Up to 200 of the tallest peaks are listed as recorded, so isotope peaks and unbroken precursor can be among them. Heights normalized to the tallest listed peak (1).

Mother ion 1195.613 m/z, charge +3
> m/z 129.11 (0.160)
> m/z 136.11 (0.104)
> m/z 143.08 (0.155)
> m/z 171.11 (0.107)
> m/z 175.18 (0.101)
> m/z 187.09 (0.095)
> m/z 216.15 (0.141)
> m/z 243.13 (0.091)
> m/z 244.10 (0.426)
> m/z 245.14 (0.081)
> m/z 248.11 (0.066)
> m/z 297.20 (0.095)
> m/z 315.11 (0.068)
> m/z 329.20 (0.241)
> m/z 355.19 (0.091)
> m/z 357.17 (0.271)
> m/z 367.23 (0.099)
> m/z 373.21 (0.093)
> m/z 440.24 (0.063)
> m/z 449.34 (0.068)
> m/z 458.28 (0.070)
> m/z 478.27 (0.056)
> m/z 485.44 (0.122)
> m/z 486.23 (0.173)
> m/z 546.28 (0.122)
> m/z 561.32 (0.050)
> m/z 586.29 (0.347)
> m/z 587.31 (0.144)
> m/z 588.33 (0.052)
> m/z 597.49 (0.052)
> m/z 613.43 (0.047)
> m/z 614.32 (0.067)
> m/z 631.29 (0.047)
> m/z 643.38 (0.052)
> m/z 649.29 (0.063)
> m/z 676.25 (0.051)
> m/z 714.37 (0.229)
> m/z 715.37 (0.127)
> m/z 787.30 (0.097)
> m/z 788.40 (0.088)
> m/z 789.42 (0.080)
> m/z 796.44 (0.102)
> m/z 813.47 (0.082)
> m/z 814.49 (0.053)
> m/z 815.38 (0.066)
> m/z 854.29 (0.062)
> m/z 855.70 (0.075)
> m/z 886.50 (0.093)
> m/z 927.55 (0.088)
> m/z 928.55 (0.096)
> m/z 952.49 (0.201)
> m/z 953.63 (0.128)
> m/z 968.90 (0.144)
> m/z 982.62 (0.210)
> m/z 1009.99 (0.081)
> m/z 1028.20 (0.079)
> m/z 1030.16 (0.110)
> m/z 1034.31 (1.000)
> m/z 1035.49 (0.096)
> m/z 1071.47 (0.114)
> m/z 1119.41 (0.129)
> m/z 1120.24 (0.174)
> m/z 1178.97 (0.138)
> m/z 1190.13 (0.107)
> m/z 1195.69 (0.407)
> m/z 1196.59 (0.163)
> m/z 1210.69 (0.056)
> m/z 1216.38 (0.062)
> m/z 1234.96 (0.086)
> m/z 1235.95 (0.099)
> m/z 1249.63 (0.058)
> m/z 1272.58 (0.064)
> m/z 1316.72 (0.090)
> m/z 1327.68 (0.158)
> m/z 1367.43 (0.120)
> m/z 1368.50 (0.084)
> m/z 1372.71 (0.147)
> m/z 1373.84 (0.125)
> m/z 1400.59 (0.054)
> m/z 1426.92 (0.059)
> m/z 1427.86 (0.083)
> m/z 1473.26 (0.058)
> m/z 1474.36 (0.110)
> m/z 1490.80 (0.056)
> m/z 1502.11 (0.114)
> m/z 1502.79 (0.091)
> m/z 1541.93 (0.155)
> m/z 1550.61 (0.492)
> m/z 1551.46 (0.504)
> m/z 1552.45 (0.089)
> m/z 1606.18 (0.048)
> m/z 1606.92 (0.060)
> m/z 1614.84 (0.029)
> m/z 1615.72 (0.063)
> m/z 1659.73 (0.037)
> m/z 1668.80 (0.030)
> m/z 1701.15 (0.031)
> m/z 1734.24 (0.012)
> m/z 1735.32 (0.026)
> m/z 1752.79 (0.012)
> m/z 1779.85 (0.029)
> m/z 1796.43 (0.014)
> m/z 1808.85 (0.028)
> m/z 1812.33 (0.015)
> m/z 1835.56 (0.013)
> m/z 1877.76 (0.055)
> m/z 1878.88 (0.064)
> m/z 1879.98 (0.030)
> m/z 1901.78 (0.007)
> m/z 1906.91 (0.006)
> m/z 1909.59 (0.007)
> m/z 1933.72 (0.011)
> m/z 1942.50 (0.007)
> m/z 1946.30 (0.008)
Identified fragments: 1034.31 y28+++, 1550.61 y28++, 244.10 b3, 357.17 b4, 329.20 a4, 982.62 y8, 486.23 b5, 129.11 y1-H2O, 216.15 a3, 1178.97 y21++ or b23-H2O++, 1367.43 y24++, 1502.11 y27++, 1030.16 y18++, 136.11 immonium Y, 928.55 y16-H2O++, 187.09 b2, 1316.72 y23++, 458.28 a5, 1272.58 a13, 1473.26 y26++, 1210.69 y10, 1614.84 y29++, 1735.32 y32++
Candidate: DAGIEPGPDTYLALLNAYAEKGDIDHVKQTLEK
How sure: high
PTMs: none; Elemental formula: C159H250N40O54; Theoretical neutral mass: 3583.8046 Da; Bond coverage: 12 of 32; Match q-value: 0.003; Protein: Leucine-rich PPR motif-containing protein, mitochondrial (LRPPRC, P42704); Position in protein: 260-292; Taxon: Homo sapiens; Order taken from the database: P8-D9, Y11-L15, N16-D23, I24-D25, H26-K33

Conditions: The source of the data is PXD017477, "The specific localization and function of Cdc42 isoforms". The analysed material came from Homo sapiens. Conditions of this sample: strain: HEK; material: cell lysate; extract: GFP-Trap immunoprecipitation, on-bead trypsin/LysC digest; time: 2 days after transfection. Proteins were digested with trypsin. Spectra were acquired by HCD fragmentation; the instrument was Orbitrap Fusion. Fragment tolerance: 0.5 m/z.